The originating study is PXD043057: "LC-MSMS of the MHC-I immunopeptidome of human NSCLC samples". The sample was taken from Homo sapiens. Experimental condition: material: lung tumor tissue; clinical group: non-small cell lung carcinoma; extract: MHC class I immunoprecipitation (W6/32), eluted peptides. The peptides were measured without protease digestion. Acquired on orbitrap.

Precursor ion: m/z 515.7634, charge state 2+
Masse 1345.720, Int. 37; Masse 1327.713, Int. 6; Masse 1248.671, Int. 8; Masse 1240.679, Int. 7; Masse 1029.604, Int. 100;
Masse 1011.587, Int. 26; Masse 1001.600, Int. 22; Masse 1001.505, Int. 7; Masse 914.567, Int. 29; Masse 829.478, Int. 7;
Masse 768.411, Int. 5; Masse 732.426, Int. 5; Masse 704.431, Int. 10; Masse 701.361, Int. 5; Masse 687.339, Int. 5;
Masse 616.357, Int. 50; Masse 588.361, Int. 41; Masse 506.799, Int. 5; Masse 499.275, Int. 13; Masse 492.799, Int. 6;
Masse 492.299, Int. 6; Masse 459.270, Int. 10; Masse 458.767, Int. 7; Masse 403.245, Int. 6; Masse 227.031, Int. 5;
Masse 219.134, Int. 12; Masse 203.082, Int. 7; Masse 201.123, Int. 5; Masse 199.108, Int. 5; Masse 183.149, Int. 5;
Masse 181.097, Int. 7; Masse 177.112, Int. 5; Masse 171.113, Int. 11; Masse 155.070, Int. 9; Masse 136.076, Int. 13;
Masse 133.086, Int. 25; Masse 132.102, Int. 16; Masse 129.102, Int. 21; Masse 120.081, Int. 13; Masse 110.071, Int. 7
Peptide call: KYFSQASSL
How sure: good, 90%
Molecular formula: C47H71N11O15; Calculated monoisotopic mass: 1029.5131 Da; Error: -0.8 ppm; Matched intensity: 10%; Protein: Zinc finger protein 226 (ZNF226, Q9NYT6); Protein positions: 706-714; Measured neutral mass: 1029.512 Da
Annotated peaks: 132.10: y1 +L | 219.13: y2 +S | 201.12: y2-H2O | 120.08: Imm-F | 136.08: Imm-Y